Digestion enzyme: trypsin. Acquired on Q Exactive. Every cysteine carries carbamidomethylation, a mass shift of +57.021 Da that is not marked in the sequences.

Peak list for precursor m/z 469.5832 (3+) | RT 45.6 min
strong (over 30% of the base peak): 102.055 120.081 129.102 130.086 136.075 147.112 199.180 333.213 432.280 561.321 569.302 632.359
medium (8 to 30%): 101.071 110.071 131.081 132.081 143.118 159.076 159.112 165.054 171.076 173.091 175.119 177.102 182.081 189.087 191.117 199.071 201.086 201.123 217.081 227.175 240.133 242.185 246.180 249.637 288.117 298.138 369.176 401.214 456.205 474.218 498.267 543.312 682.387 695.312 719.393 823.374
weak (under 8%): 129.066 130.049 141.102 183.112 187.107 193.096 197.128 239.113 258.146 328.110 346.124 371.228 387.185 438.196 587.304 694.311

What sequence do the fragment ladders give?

From precursor m/z 469.5832 and charge 3+, the neutral mass comes to 1405.728 Da.

Reading the y ions from the C-terminus, with water plus a proton (19.018) as the start:
y1 147.112: +128.094 = K
y2 246.180: +99.068 = V
y3 333.213: +87.033 = S
y4 432.280: +99.067 = V
y5 561.321: +129.041 = E
y6 632.359: +71.038 = A
y7 719.393: +87.034 = S
Mass difference, last y ion to MH+: 687.34 = a gap that this step does not resolve

b series (read from the N-terminus; start 1.007, a proton):
b2 242.185: +241.178 = a gap, perhaps K + L/I
b3 371.228: +129.043 = E
b5 587.304: +216.076 = a gap, perhaps D + T, or E + S

b 587.304 plus y 719.393 differs from the neutral mass plus two protons by 101.05 = T

These singly charged ions give only part of the sequence: <gap 241.178>E<gap 216.076>TSAEVSVK.

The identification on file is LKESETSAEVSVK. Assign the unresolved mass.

- LK: calculated 241.179, observed 241.178
- SE: calculated 216.075, observed 216.076
Peptide mass: 1405.730 Da (calculated).

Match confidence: 0.99
Ion assignments: imm(E) 102.055, y1-H2O 129.102, y1-NH3 130.086, y1 147.112, b2 242.185, y2 246.180, int SAE 288.117, int ESE-H2O 328.110, y3 333.213, int ESE 346.124, b3 371.228, int SAEV 387.185, y4 432.280, int KESE 474.218, y5-H2O 543.312, y5 561.321, b5 587.304, y6 632.359, y7 719.393